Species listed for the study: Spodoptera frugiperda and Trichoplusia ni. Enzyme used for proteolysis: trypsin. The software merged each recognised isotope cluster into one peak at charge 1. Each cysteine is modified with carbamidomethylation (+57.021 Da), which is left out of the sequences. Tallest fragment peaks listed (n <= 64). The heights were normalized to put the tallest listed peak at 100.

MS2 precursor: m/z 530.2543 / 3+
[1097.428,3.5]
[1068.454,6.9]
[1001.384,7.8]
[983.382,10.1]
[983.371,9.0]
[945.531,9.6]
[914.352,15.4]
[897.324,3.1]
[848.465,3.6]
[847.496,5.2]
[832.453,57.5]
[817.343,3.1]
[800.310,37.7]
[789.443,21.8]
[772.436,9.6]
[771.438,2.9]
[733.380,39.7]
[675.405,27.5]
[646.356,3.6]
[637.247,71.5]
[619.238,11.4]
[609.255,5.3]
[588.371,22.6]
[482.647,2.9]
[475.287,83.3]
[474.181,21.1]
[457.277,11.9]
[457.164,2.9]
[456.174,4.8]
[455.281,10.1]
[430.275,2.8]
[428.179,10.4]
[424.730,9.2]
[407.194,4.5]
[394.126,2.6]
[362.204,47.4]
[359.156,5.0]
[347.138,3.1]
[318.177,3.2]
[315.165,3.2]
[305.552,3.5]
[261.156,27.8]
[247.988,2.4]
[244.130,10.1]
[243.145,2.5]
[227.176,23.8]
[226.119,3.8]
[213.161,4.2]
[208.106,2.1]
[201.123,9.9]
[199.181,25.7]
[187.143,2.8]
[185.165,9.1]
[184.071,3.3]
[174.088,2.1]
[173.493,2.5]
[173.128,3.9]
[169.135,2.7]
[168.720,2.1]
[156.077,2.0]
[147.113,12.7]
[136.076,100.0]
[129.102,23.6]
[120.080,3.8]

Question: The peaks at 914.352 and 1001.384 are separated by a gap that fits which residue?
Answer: Measured gap 87.032 versus residue mass 87.032: a match to serine (S).

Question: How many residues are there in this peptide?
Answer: A total of 13 residues.

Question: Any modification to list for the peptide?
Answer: The answer is no.

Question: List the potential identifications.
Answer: KDDDYYNSLLTNK
Probability correct: 0.99

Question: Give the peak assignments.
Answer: y1+ +K at 147.11 | y2+ +N at 261.16 | y3+ +T at 362.20 | y4+ +L at 475.29 | y5+ +L at 588.37 | y6+ +S at 675.41 | y7+ +N at 789.44 | b2+ +KD at 244.13 | b3+ +D at 359.16 | b4+ +D at 474.18 | b5+ +Y at 637.25 | b6+ +Y at 800.31 | b7+ +N at 914.35 | b8+ +S at 1001.38 | y1-H2O+ at 129.10 | y2-H2O+ at 243.15 | y4-H2O+ at 457.28 | y7-H2O+ at 771.44 | b2-H2O+ at 226.12 | b4-H2O+ at 456.17 | b5-H2O+ at 619.24 | b7-NH3+ at 897.32 | b8-H2O+ at 983.37 | a5+ at 609.26 | int(SL-CO) at 173.13 | int(LL-CO) at 199.18 | int(SL) at 201.12 | int(LL) at 227.18 | int(NSL) at 315.17 | int(DDY) at 394.13 | immonium Y at 136.08

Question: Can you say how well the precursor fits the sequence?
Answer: Against the calculated m/z of 530.2545, the error is -0.4 ppm.

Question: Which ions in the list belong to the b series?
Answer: b2, b3, b4, b5, b6, b7 and b8.

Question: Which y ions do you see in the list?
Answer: y1, y2, y3, y4, y5, y6 and y7.

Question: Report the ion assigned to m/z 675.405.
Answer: The peak at m/z 675.405 is assigned to y6+, which represents the last 6 residues (SLLTNK), charge 1+.